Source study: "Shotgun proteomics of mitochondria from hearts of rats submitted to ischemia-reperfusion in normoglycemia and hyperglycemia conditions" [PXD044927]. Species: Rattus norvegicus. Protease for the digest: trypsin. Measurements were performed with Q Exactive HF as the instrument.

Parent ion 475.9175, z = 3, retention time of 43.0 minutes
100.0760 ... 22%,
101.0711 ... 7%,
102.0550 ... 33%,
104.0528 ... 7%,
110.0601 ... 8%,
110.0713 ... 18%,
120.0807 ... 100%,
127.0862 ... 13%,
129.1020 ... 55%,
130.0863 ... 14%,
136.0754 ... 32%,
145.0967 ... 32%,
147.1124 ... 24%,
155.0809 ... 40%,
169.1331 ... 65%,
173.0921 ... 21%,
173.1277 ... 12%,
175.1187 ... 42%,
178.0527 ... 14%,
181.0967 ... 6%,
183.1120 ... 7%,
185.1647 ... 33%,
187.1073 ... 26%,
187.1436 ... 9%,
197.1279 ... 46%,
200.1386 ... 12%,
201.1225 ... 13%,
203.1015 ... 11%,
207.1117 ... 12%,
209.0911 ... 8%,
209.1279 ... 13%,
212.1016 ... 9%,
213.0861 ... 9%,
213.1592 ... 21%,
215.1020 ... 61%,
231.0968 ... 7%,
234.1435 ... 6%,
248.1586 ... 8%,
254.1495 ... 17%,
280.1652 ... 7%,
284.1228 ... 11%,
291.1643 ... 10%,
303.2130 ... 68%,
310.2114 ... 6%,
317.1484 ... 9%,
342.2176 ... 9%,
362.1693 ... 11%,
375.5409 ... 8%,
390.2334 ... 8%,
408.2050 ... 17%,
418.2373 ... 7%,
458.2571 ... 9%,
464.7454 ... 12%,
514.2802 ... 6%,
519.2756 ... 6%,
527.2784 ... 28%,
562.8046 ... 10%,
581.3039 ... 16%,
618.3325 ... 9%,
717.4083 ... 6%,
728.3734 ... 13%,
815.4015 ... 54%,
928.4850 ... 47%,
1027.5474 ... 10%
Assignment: ATEPVISFYDKR (prob. 0.99)
PTMs: none
Share of listed intensity explained: 64%
Bond coverage: 10 of 11
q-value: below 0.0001
Order not fixed by the main ion series: A1-T2
Marked peaks: {"175.12": "y1", "303.21": "y2", "418.24": "y3", "581.30": "y4", "728.37": "y5", "815.40": "y6", "408.21": "y6^2", "928.49": "y7", "464.75": "y7^2", "1027.55": "y8", "514.28": "y8^2", "562.80": "y9^2", "375.54": "y9^3", "173.09": "b2", "618.33": "y10-18^2", "155.08": "b2-18", "284.12": "b3-18", "145.10": "a2", "169.13": "internal-PV-28", "173.13": "internal-IS-28", "183.11": "internal-IS-18", "185.16": "internal-VI-28", "197.13": "internal-PV", "201.12": "internal-IS", "203.10": "internal-TE-28", "213.09": "internal-TE-18", "213.16": "internal-VI", "231.10": "internal-TE", "310.21": "internal-PVI", "102.06": "imm. E", "120.08": "imm. F", "136.08": "imm. Y"}